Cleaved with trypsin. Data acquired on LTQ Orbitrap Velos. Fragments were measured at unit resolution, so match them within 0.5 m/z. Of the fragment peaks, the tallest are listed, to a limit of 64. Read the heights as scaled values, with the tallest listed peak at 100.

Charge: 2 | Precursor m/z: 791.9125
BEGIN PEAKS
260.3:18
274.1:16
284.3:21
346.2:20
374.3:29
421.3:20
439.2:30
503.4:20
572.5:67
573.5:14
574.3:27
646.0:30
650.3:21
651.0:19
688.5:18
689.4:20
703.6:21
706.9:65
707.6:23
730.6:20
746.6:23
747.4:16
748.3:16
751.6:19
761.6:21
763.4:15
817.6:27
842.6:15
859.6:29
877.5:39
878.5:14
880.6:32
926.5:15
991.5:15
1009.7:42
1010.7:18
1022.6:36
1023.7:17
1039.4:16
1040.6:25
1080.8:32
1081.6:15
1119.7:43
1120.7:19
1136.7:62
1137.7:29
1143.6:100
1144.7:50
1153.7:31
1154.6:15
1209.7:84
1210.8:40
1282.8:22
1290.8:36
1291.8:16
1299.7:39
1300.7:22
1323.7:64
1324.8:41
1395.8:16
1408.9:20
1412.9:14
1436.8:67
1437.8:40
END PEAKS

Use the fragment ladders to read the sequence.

Converting the precursor at m/z 791.9125 (2+) to neutral mass gives 1581.810 Da.

The y-ion series, read from the C-terminus, with a start of 19.018 (water plus a proton):
y2 260.3: +241.3 = a gap that may be K/Q + L/I (this step gives no order)
y3 374.3: +114.0 = N
y4 503.4: +129.1 = E
y5 574.3: +70.9 = A
y6 703.6: +129.3 = E
y7 859.6: +156.0 = R
y8 1022.6: +163.0 = Y
y9 1136.7: +114.1 = N
y10 1299.7: +163.0 = Y
y11 1412.9: +113.2 = L/I
End of the y ladder to MH+: 169.9 = a gap that may be A + V, or G + L/I (this step gives no order)

b series | from N-terminus | start H+ (1.007):
b? 284.3: +283.3 = a gap that may be P + W (this step gives no order)
b? 880.6: +596.3 = a gap, left open
b? 1009.7: +129.1 = E
b? 1080.8: +71.1 = A
b? 1209.7: +128.9 = E
b? 1323.7: +114.0 = N
b? 1436.8: +113.1 = L/I
The whole peptide (MH+ - H2O) lies 128.0 above the last b ion, matching K/Q

Reading, N- to C-terminus: <169.9>LYNYREAENL(K/Q) (unresolved stretches are given as masses). Any L could be I.

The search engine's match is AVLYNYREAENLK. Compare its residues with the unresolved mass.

- AV: calculated 170.106, observed 169.9
The peptide's calculated mass is 1581.815 Da.

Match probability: 99%
Peak identities: 260.3 is y2 +LK | 374.3 is y3 +N | 503.4 is y4 +E | 574.3 is y5 +A | 703.6 is y6 +E | 859.6 is y7 +R | 1022.6 is y8 +Y | 1136.7 is y9 +N | 1299.7 is y10 +Y | 650.3 is y10++ | 1412.9 is y11 +L | 706.9 is y11++ | 284.3 is b3 +AVL | 880.6 is b7 | 1009.7 is b8 +E | 1080.8 is b9 +A | 1209.7 is b10 +E | 1323.7 is b11 +N | 1436.8 is b12 +L | 842.6 is y7-NH3 | 1119.7 is y9-NH3 | 1010.7 is b8 iso1 | 1023.7 is y8 iso1 | 1081.6 is b9 iso1 | 1120.7 is y9-NH3 iso1 | 1137.7 is y9 iso1 | 1210.8 is b10 iso1 | 1300.7 is y10 iso1 | 1324.8 is b11 iso1 | 1437.8 is b12 iso1